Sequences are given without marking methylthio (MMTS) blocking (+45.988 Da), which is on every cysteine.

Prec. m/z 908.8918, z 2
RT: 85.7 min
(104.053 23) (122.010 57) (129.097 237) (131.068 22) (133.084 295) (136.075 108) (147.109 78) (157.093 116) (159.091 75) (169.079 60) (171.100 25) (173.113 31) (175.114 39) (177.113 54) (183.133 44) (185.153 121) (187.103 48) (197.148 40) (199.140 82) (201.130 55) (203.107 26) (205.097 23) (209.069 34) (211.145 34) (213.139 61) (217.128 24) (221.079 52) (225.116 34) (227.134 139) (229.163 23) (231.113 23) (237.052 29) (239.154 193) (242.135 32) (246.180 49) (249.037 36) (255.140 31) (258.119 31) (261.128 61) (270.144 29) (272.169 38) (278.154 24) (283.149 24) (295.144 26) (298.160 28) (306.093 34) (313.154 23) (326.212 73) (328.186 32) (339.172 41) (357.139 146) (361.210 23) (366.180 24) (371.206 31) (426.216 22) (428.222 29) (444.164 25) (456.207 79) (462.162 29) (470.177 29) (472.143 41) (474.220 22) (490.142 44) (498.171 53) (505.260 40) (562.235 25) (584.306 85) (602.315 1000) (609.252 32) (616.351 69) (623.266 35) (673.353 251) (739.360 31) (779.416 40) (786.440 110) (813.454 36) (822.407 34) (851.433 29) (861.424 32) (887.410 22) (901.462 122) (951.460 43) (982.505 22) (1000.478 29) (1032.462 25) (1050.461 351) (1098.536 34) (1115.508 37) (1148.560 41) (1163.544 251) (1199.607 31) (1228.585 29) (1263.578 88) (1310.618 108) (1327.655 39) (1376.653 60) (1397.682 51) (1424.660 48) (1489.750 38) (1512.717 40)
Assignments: 246.180 y2 +VK; 361.210 y3 +D; 505.260 y5 +GS; 602.315 y6 +P; 673.353 y7 +A; 786.440 y8 +L; 901.462 y9 +D; 1050.461 y10 +C; 1163.544 y11 +L; 1310.618 y12 +F; 1424.660 y13 +N; 306.093 b3 +GVC; 584.306 y6-H2O; 1032.462 y10-H2O; 490.142 b5-NH3; 357.139 int(PGSD); 456.207 int(PGSDV)
Top hit: GVCSNFLCDLAPGSDVK
Match probability: 0.99
Competing matches: n/a
Molecular formula: C75H121N19O25S4; Error: +1.5 ppm; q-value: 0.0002; Order not shown by the fragments: G1-C3, G13-S14, V16-K17

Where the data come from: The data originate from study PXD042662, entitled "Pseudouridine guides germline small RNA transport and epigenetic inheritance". The sample under study is from Arabidopsis thaliana. Protein cleavage by trypsin. What were the spectra measured on? Orbitrap Exploris 480.